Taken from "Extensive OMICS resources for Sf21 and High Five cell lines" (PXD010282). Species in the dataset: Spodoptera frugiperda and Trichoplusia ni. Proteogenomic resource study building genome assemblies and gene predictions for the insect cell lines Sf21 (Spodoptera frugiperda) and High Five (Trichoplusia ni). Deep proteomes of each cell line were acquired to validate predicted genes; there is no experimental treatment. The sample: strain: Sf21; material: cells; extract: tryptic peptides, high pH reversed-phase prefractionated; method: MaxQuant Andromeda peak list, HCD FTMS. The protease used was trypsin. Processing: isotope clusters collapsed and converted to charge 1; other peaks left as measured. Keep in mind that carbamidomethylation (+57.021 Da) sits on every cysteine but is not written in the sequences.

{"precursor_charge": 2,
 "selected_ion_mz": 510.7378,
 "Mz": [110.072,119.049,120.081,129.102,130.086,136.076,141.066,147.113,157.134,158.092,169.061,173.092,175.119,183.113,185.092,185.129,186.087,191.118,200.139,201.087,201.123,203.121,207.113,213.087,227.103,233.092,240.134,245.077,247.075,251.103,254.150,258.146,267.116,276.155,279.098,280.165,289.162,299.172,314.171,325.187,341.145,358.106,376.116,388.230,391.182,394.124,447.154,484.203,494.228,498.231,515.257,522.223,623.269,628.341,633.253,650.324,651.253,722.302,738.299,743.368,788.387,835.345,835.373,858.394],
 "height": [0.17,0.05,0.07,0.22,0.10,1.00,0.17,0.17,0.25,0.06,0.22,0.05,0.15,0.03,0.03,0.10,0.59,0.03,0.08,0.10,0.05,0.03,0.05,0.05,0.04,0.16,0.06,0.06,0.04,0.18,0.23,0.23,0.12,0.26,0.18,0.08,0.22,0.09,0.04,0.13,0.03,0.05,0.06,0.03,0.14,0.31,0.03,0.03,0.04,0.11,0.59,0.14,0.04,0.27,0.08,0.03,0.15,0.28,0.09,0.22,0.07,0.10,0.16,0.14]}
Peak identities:
147.113 y_1 +K
276.155 y_2 +E
391.182 y_3 +D
522.223 y_4 +M
722.302 y_6 +AE
186.087 b_2 +AN
299.172 b_3 +L
129.102 y_1-H2O
130.086 y_1-NH3
258.146 y_2-H2O
633.253 y_5-H2O
169.061 b_2-NH3
158.092 a_2
314.171 internal LAE
358.106 internal EMD-H2O
376.116 internal EMD
447.154 internal AEMD
Interpretation: ANLAEMDEK
ID confidence: 0.99
Molecular formula: C41H69N11O17S | Calculated mass: 1019.4594 Da | Share of listed intensity explained: 30% | Bonds covered: 6 of 8 | Measured neutral mass: 1019.461 Da | Order not fixed by the main ion series: A1-N2, A4-E5